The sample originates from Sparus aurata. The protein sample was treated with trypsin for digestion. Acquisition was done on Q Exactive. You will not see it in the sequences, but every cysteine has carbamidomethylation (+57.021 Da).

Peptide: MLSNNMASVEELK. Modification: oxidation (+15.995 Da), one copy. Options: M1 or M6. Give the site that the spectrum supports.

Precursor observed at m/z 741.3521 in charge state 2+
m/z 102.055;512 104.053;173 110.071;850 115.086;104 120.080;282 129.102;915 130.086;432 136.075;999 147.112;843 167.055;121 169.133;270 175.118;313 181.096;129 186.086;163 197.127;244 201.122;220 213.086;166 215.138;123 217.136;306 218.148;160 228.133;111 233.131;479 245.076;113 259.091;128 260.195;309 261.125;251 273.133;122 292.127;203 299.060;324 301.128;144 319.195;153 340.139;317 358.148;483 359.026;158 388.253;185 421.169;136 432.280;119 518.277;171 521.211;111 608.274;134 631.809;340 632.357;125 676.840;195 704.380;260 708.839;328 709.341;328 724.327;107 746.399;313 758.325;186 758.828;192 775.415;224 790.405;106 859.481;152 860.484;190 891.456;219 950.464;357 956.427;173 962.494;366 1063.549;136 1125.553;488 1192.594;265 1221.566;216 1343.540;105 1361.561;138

The residue carrying it is M1: M(ox)LSNNMASVEELK. The fragment evidence, b2 at 261.125 and y11 at 1221.566, agrees with M1 but not with M6.

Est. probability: 0.99
Peak identities: 147.112 is y1 | 260.195 is y2 | 518.277 is y4 | 704.380 is y6 | 775.415 is y7 | 1221.566 is y11 | 261.125 is b2 | 129.102 is y1-H2O | 130.086 is y1-NH3 | 197.127 is b2-CH4SO | 233.131 is a2 | 102.055 is E immonium | 104.053 is M immonium